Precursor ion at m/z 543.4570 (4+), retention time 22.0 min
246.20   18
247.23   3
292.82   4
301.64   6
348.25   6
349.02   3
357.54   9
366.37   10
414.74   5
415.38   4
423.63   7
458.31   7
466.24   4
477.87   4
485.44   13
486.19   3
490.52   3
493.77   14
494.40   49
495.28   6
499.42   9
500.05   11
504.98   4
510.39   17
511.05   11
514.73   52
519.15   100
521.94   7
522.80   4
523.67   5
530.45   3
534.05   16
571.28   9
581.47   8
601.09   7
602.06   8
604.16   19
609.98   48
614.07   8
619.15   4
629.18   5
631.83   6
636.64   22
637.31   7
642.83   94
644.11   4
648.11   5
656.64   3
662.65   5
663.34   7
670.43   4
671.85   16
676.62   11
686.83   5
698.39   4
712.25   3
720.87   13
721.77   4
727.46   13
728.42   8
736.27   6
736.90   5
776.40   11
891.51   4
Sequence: SGKNSQEDS[Phospho]EDS[Phospho]EEKDVK, fairly confident, 95%
Chemical formula: C78H129N23O45P2
Theoretical neutral mass: 2169.7988 Da
Share of listed intensity explained: 43%
Bonds covered: 4 of 17
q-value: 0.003
Precursor neutral mass: 2169.799 Da
Peak identities:
246.20   18 "y2"
247.23   3 "unassigned"
292.82   4 "unassigned"
301.64   6 "unassigned"
348.25   6 "unassigned"
349.02   3 "unassigned"
357.54   9 "unassigned"
366.37   10 "b7^2"
414.74   5 "unassigned"
415.38   4 "unassigned"
423.63   7 "unassigned"
458.31   7 "b9-H3PO4^2"
466.24   4 "y8-H3PO4^2"
477.87   4 "unassigned"
485.44   13 "unassigned"
486.19   3 "unassigned"
490.52   3 "unassigned"
493.77   14 "unassigned"
494.40   49 "unassigned"
495.28   6 "unassigned"
499.42   9 "unassigned"
500.05   11 "unassigned"
504.98   4 "unassigned"
510.39   17 "unassigned"
511.05   11 "unassigned"
514.73   52 "unassigned"
519.15   100 "p-H3PO4^4"
521.94   7 "unassigned"
522.80   4 "unassigned"
523.67   5 "unassigned"
530.45   3 "unassigned"
534.05   16 "unassigned"
571.28   9 "unassigned"
581.47   8 "unassigned"
601.09   7 "unassigned"
602.06   8 "unassigned"
604.16   19 "unassigned"
609.98   48 "b16-H3PO4^3"
614.07   8 "unassigned"
619.15   4 "unassigned"
629.18   5 "b11^2"
631.83   6 "unassigned"
636.64   22 "unassigned"
637.31   7 "unassigned"
642.83   94 "b16^3"
644.11   4 "unassigned"
648.11   5 "unassigned"
656.64   3 "unassigned"
662.65   5 "unassigned"
663.34   7 "unassigned"
670.43   4 "unassigned"
671.85   16 "y11-H3PO4^2"
676.62   11 "y16^3"
686.83   5 "unassigned"
698.39   4 "unassigned"
712.25   3 "unassigned"
720.87   13 "y11^2"
721.77   4 "unassigned"
727.46   13 "unassigned"
728.42   8 "unassigned"
736.27   6 "y12-H3PO4^2"
736.90   5 "unassigned"
776.40   11 "y12-H2O^2"
891.51   4 "unassigned"

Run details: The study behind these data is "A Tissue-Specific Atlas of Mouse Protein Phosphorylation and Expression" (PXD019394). This sample is of Mus musculus origin. The sample: run type: fraction series; material: testis; extract: phosphopeptides, SCX-IMAC enrichment; fraction: 11. The enzyme used for digestion was trypsin. The instrument was LTQ Orbitrap, and the fragmentation method was CID. Expect fragment mass errors of up to 0.5 m/z.